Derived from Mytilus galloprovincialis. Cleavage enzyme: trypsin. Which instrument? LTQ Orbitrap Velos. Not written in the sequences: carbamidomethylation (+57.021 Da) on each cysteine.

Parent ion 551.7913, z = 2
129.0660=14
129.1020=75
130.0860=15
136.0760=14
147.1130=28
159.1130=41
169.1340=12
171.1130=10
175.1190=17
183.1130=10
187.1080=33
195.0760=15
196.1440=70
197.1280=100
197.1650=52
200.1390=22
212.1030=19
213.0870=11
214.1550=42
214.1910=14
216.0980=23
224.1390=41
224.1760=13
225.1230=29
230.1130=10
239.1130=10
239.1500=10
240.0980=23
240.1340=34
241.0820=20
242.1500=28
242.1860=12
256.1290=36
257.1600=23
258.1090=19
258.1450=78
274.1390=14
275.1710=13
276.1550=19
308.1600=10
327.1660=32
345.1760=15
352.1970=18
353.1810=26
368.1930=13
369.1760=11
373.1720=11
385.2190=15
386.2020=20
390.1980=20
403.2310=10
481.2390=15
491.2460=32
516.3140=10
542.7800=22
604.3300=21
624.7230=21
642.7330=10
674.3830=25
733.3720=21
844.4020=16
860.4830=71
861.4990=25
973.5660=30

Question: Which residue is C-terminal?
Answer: Residue: lysine (K).

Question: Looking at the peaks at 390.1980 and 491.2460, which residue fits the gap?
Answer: The peaks are 101.0480 apart, matching threonine (T) with residue mass 101.0477.

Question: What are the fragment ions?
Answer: 129.10 (y1-H2O), 130.09 (y1-NH3), 147.11 (y1), 214.16 (a2), 224.14 (b2-H2O), 225.12 (b2-NH3), 242.15 (b2), 258.15 (y2-H2O), 276.16 (y2), 352.20 (b3-H2O), 353.18 (b3-NH3), 373.17 (y3-NH3), 390.20 (y3), 481.24 (b4-H2O), 491.25 (y4), 542.78 (parent-H2O^2), 604.33 (y5), 733.37 (y6), 844.40 (y7-NH3)

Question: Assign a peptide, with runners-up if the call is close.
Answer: QLQELTNEK - 0.99

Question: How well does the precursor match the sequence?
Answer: The calculated m/z equals 551.7906; accordingly, the error equals +1.3 ppm.

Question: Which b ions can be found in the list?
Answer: b2.

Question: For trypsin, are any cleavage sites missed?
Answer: The peptide contains none.